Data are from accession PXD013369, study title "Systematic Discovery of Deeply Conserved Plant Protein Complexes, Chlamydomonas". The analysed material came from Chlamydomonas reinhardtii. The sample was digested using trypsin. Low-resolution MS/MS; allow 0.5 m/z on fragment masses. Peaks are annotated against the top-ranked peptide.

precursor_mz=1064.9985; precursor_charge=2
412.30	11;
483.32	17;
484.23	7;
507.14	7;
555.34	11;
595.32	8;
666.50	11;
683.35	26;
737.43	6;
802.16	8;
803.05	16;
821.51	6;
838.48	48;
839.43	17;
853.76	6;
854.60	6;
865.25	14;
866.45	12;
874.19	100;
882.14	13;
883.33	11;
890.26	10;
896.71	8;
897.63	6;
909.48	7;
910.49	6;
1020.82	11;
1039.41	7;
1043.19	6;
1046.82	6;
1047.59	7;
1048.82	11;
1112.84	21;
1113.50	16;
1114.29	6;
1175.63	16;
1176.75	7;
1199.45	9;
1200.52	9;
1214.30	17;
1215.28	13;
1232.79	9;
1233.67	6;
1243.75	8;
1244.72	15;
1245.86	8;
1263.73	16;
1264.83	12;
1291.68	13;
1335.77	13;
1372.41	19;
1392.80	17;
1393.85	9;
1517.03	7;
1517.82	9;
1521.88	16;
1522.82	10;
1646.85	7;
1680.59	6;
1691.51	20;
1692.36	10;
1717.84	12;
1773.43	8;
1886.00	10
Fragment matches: 412.30 y4; 483.32 y5; 838.48 y8; 1263.73 y12; 1392.80 y13; 1521.88 y14; 874.19 y16 2+; 737.43 b7; 866.45 b8; 1291.68 b12; 1517.82 b14; 1646.85 b15; 1717.84 b16; 1886.00 b18; 595.32 y6-NH3; 821.51 y8-NH3; 1175.63 y11-NH3; 865.25 y16-H2O 2+; 909.48 a9; 484.23 y5 13C; 839.43 y8 13C; 1176.75 y11-NH3 13C; 1264.83 y12 13C; 1393.85 y13 13C; 1522.82 y14 13C
Sequences that fit:
1. [Gln->pyro-Glu]-QAAEPKEEAQPEPEEAPAPK	strong
Modifications: cyclisation to pyroglutamate on the N-terminus; Chemical formula: C92H141N23O35; Calculated mass: 2127.9960 Da; Explained intensity: 50%; Measured neutral mass: 2127.982 Da